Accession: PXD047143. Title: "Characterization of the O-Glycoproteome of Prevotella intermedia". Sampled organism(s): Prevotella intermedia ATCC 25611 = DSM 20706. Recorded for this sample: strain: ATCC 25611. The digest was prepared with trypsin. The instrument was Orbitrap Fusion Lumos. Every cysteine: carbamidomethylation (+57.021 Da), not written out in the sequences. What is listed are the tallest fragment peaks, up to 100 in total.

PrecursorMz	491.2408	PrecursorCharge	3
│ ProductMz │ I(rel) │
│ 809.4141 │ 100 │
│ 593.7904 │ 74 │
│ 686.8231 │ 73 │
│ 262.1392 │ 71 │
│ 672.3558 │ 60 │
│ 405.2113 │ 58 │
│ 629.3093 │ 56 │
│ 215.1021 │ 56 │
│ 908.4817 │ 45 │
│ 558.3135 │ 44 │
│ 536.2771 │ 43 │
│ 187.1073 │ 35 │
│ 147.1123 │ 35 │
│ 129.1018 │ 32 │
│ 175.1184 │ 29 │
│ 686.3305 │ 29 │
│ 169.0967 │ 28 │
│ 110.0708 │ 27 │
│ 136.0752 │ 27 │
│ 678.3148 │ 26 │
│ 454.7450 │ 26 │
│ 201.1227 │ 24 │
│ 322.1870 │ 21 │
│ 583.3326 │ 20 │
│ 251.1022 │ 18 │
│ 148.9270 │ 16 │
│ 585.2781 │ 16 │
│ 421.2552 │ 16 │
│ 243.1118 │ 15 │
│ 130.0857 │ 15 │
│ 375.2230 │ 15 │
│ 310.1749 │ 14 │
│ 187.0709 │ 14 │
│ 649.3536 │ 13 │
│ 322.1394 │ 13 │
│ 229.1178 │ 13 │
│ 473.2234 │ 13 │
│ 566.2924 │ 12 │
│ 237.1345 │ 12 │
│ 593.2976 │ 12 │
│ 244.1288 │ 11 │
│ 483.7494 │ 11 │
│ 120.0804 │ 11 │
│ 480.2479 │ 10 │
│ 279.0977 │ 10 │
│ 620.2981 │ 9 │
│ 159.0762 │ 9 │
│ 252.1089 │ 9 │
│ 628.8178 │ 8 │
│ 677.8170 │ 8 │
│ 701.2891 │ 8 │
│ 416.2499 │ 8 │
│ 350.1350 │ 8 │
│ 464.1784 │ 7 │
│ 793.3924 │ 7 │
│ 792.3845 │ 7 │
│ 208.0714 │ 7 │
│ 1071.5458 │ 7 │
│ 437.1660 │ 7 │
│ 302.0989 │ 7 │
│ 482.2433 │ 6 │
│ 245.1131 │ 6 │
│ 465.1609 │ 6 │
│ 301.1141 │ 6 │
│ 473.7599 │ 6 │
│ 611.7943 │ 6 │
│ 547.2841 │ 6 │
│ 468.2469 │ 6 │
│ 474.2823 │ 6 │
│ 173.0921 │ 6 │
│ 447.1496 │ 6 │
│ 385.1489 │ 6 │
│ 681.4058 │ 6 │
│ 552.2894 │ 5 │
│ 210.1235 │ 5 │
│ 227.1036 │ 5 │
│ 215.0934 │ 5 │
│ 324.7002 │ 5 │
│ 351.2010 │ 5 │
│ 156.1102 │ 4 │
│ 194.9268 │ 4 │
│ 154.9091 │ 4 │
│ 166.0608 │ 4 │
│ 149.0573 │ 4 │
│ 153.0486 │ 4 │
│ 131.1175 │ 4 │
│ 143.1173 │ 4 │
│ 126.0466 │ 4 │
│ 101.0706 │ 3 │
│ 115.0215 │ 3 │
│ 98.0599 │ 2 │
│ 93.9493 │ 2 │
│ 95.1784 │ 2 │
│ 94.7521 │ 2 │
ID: VDAN(+0.98)YVHNHVFR
Assignment confidence: confident
Chemical formula: C66H94N20O19
Matched intensity: 61%
Measured neutral mass: 1470.701 Da
Stretches of unproven order: none
Assigned peaks: 110.0708 [imm. H], 120.0804 [imm. F], 136.0752 [imm. Y], 159.0762 [internal-DA-28], 175.1184 [y1], 187.0709 [internal-DA], 187.1073 [a2], 215.1021 [b2], 237.1345 [internal-VH], 251.1022 [internal-N(+0.98)Y-28], 252.1089 [internal-HN], 279.0977 [internal-N(+0.98)Y], 302.0989 [internal-DAN(+0.98)], 322.1870 [y2], 350.1350 [internal-AN(+0.98)Y], 405.2113 [y6(2+)], 421.2552 [y3], 454.7450 [y7(2+)], 465.1609 [internal-DAN(+0.98)Y], 536.2771 [y8(2+)], 558.3135 [y4], 585.2781 [y9-17(2+)], 593.7904 [y9(2+)], 629.3093 [y10(2+)], 672.3558 [y5], 677.8170 [y11-18(2+)], 678.3148 [y11-17(2+)], 686.8231 [y11(2+)], 792.3845 [y6-17], 793.3924 [y6-17+i], 809.4141 [y6], 908.4817 [y7], 1071.5458 [y8]